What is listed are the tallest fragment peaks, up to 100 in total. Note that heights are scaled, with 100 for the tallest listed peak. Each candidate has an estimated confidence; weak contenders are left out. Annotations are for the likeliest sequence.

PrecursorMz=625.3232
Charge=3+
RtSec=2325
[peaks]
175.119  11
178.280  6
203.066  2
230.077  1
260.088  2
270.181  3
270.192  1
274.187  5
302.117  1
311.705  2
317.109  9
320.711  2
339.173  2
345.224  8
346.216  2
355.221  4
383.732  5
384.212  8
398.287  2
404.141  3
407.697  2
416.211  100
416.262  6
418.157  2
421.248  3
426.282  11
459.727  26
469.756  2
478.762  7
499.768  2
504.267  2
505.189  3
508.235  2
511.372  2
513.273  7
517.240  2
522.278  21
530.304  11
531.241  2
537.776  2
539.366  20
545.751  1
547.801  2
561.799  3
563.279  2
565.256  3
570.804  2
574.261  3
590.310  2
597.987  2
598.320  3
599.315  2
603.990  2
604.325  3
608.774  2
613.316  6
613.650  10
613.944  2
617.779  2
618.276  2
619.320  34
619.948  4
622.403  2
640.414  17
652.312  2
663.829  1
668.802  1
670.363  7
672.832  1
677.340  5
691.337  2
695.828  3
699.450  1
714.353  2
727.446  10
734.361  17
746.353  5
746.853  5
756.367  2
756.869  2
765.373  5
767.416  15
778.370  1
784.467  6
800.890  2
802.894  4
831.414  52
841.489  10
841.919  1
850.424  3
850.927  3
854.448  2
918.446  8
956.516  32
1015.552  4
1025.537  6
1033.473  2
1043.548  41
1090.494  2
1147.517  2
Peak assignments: [(175.119, "y(1)"), (203.066, "internal DS"), (230.077, "internal GGD"), (260.088, "internal GDS"), (270.181, "internal IGV"), (270.192, "b(2)"), (274.187, "y(2)"), (302.117, "internal PGM(ox)"), (311.705, "b(6)-H2O^2"), (317.109, "internal SGGD"), (320.711, "b(6)^2"), (339.173, "y(6)^2"), (345.224, "y(3)"), (355.221, "b(7)-H2O^2"), (383.732, "b(8)-H2O^2"), (384.212, "y(8)-CH4SO^2"), (398.287, "a(4)"), (407.697, "y(8)-NH3^2"), (416.211, "y(8)^2"), (416.262, "y(4)"), (421.248, "b(9)^2"), (426.282, "b(4)"), (459.727, "y(9)^2"), (469.756, "b(10)-H2O^2"), (478.762, "b(10)^2"), (508.235, "y(10)-H2O^2"), (511.372, "a(5)"), (513.273, "y(5)-NH3"), (517.240, "y(10)^2"), (522.278, "b(11)^2"), (530.304, "y(5)"), (539.366, "b(5)"), (545.751, "y(11)^2"), (561.799, "b(12)-H2O^2"), (565.256, "y(12)-H2O^2"), (570.804, "b(12)^2"), (574.261, "y(12)^2"), (590.310, "b(13)-H2O^2"), (599.315, "b(13)^2"), (603.990, "prec-CH4SO^3"), (604.325, "prec-CH4SO^3+i"), (608.774, "y(13)-H2O^2"), (617.779, "y(13)^2"), (619.320, "prec-H2O^3"), (622.403, "b(6)-H2O"), (640.414, "b(6)"), (663.829, "b(14)-H2O^2"), (670.363, "y(7)-CH4SO"), (672.832, "b(14)^2"), (677.340, "y(6)"), (699.450, "a(7)"), (727.446, "b(7)"), (734.361, "y(7)"), (756.367, "b(16)-H2O^2"), (756.869, "b(16)-H2O^2+i"), (765.373, "b(16)^2"), (767.416, "y(8)-CH4SO"), (784.467, "b(8)"), (800.890, "b(17)^2"), (802.894, "y(17)^2"), (831.414, "y(8)"), (841.489, "b(9)"), (841.919, "b(18)-NH3^2"), (850.424, "b(18)^2"), (850.927, "b(18)^2+i"), (854.448, "y(9)-CH4SO"), (918.446, "y(9)"), (956.516, "b(10)"), (1015.552, "a(11)"), (1025.537, "b(11)-H2O"), (1033.473, "y(10)"), (1043.548, "b(11)"), (1090.494, "y(11)"), (1147.517, "y(12)")]
What it could be:
1. RIGVLTSGGDSPGM(ox)NAAVR (confidence 0.99)
PTMs: oxidation on M14
Chemical formula: C76H132N26O27S
Precursor mass error: +0.1 ppm
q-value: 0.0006
Organism: Bacillus subtilis
Order not shown by the fragments: R1-I2, G3-V4

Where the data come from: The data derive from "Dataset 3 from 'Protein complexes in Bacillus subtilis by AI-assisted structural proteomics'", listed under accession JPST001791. Material from Bacillus subtilis subsp. subtilis str. 168 was analysed. The proteins underwent trypsin digestion. The instrument in this experiment was Orbitrap Fusion Lumos.